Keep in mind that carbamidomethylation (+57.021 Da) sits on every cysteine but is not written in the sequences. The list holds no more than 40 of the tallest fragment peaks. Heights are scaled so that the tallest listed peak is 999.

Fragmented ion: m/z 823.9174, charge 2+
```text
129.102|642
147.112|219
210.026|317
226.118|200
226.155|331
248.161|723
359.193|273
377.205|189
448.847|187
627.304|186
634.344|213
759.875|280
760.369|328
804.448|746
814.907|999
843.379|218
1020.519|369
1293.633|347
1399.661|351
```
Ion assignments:
m/z 147.11: y1
m/z 248.16: y2
m/z 377.21: y3
m/z 634.34: y6
m/z 804.45: y8
m/z 1020.52: y10
m/z 1293.63: y13
m/z 759.88: y15^2+
m/z 226.16: b2
m/z 627.30: b6
m/z 843.38: b8
m/z 1399.66: b14
m/z 129.10: y1-H2O
m/z 359.19: y3-H2O
m/z 814.91: p-H2O^2+
m/z 226.12: internal PQ
Possible sequences:
1. KPQSADTN[Deamidated]GIASVETK: very strong
Mods: deamidation on N8
Elemental formula: C68H115N19O28
Calculated monoisotopic mass: 1645.8159 Da
Explained intensity: 88%
Backbone bonds with an ion: 9 of 15
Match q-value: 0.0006
Protein match: Muscle-specific protein 300 kDa, isoform G (Msp300, M9MRJ4)
Location: 1162-1177
Taxon: Drosophila melanogaster

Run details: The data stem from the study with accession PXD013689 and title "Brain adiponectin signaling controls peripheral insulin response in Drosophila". Source species: Drosophila melanogaster. Conditions of this sample: material: whole larvae lysate; extract: anti-Myc immunoprecipitation. Digestion of the proteins employed trypsin. Spectrometer: Q Exactive.